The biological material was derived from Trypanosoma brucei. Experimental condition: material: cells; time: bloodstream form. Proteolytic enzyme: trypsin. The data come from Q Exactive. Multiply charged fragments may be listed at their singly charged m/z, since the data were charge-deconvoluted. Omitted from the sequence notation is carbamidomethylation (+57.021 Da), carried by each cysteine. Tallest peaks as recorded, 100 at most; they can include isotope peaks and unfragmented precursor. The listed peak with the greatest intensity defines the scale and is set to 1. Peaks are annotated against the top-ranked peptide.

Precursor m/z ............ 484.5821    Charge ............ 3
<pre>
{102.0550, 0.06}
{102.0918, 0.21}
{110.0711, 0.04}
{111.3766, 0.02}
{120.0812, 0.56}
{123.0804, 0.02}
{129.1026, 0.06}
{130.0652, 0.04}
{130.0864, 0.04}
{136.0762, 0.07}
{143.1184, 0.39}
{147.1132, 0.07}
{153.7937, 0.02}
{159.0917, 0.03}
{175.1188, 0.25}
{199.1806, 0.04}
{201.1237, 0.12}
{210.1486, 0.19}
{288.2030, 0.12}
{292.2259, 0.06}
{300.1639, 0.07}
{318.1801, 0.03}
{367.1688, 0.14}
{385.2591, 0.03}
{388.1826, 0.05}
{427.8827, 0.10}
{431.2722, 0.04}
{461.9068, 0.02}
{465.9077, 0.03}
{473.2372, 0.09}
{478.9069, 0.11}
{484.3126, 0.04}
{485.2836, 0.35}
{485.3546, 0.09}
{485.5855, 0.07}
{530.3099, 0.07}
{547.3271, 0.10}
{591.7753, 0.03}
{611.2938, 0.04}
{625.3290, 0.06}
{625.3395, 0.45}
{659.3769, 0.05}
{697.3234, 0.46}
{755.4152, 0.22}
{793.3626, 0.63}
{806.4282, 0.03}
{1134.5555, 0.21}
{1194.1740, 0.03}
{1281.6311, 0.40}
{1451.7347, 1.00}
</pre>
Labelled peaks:
- 175.12: y1
- 288.20: y2
- 530.31: y4
- 755.42: y6
- 1134.56: y9
- 1281.63: y10
- 427.88: y10 3+
- 318.18: b3
- 431.27: b4
- 697.32: b6
- 143.12: a2
- 478.91: precursor-NH3 3+
- 1451.73: precursor
- 120.08: immonium F
Candidate peptides:
1. GLFIIDPQQNLR + a calcium ion in place of two protons (+37.947 Da) (site open)	probable
From protein: thioredoxin-dependent peroxiredoxin (Tb09.160.4250, Q38EX8) | Organism: Trypanosoma brucei